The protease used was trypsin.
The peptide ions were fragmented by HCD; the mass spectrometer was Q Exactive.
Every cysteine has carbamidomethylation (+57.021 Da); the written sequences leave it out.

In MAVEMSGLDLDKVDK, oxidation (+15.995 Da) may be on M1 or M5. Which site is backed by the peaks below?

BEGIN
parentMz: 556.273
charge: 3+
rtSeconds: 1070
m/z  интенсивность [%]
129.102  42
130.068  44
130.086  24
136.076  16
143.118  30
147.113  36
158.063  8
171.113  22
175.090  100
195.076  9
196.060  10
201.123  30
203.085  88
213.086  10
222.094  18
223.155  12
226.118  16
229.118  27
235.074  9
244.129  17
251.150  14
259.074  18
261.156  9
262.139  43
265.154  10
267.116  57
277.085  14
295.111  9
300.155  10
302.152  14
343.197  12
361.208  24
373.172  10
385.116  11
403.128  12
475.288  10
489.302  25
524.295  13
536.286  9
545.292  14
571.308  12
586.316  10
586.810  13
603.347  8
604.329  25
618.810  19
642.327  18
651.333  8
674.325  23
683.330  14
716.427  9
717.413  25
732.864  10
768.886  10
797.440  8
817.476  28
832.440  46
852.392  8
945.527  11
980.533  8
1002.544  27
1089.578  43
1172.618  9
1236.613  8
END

With the modification on M5 there is a fit to b2 at 203.085, b3 at 302.152 and y11++ at 618.810; with it on M1 there is not. Site: M5. Peptide: MAVEM(ox)SGLDLDKVDK.

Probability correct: 0.99
Identified fragments: y1 = 147.113 | y2 = 262.139 | y3 = 361.208 | y4 = 489.302 | y5 = 604.329 | y6 = 717.413 | y7 = 832.440 | y8 = 945.527 | y9 = 1002.544 | y10 = 1089.578 | y10++ = 545.292 | y11 = 1236.613 | y11++ = 618.810 | y12++ = 683.330 | y13++ = 732.864 | b2 = 203.085 | b3 = 302.152 | y1-H2O = 129.102 | y1-NH3 = 130.086 | y2-H2O = 244.129 | y3-H2O = 343.197 | y5-H2O = 586.316 | y10-H2O++ = 536.286 | y11-CH4SO = 1172.618 | y11-CH4SO++ = 586.810 | y12-CH4SO++ = 651.333 | y12-H2O++ = 674.325 | a2 = 175.090 | int AV-CO = 143.118 | int AV = 171.113 | int VE-CO = 201.123 | int VE = 229.118 | int M(ox)S = 235.074 | int EM(ox)-H2O = 259.074 | int EM(ox) = 277.085 | int AVE = 300.155 | int SGLD = 373.172
Probable second peptide in the scan: MYTIQTLNK (2+), giving y2 = 261.156 | b2 = 295.111 | y4 = 475.288 | y5 = 603.347 | y6 = 716.427 | y7 = 817.476 | y8 = 980.533